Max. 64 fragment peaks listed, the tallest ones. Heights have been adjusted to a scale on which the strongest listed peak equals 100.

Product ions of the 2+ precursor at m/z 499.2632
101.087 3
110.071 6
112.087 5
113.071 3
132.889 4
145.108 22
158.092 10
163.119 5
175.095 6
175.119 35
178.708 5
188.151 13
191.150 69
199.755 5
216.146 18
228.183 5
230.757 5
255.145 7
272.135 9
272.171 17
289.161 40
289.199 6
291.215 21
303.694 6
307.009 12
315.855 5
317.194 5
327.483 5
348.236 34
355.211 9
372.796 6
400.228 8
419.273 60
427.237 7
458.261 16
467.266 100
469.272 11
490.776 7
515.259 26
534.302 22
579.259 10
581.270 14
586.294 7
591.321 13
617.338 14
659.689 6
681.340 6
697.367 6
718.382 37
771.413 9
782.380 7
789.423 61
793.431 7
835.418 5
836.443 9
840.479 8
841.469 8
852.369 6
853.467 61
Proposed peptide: (itraq4)-ATM(ox)DAGK(itraq4) (99%)
Modified residues: an iTRAQ 4-plex tag on the N-terminus, oxidation on M3 and an iTRAQ 4-plex tag on K7
Chemical formula: C35[13C]6H72N10[15N]2O14S
Monoisotopic mass: 996.5154 Da
Error: -3.5 ppm
Matched intensity: 44%
Backbone bonds with an ion: 6 of 6
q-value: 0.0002
Protein match: Adenylate kinase 2, mitochondrial (Ak2, Q9WTP6)
Protein positions: 66-72
Organism: Mus musculus
Precursor neutral mass: 996.512 Da
What each peak is:
101.087 3 unassigned
110.071 6 unassigned
112.087 5 unassigned
113.071 3 unassigned
132.889 4 unassigned
145.108 22 whole tag
158.092 10 unassigned
163.119 5 unassigned
175.095 6 unassigned
175.119 35 unassigned
178.708 5 unassigned
188.151 13 a1
191.150 69 unassigned
199.755 5 unassigned
216.146 18 b1
228.183 5 unassigned
230.757 5 unassigned
255.145 7 unassigned
272.135 9 unassigned
272.171 17 unassigned
289.161 40 unassigned
289.199 6 a2
291.215 21 y1
303.694 6 unassigned
307.009 12 unassigned
315.855 5 unassigned
317.194 5 b2
327.483 5 unassigned
348.236 34 y2
355.211 9 unassigned
372.796 6 unassigned
400.228 8 b3-CH4SO
419.273 60 y3
427.237 7 unassigned
458.261 16 unassigned
467.266 100 prec-CH4SO++
469.272 11 unassigned
490.776 7 unassigned
515.259 26 b4-CH4SO
534.302 22 y4
579.259 10 b4
581.270 14 unassigned
586.294 7 b5-CH4SO
591.321 13 unassigned
617.338 14 y5-CH4SO
659.689 6 unassigned
681.340 6 y5
697.367 6 unassigned
718.382 37 y6-CH4SO
771.413 9 unassigned
782.380 7 y6
789.423 61 unassigned
793.431 7 unassigned
835.418 5 unassigned
836.443 9 unassigned
840.479 8 unassigned
841.469 8 unassigned
852.369 6 unassigned
853.467 61 unassigned

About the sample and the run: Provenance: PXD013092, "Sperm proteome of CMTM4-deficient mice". The sample was taken from Mus musculus. Sample conditions: material: sperm; itraq mix: Cmtm4 knockout and wild type. The protein sample was treated with trypsin for digestion. The instrument used was Q Exactive.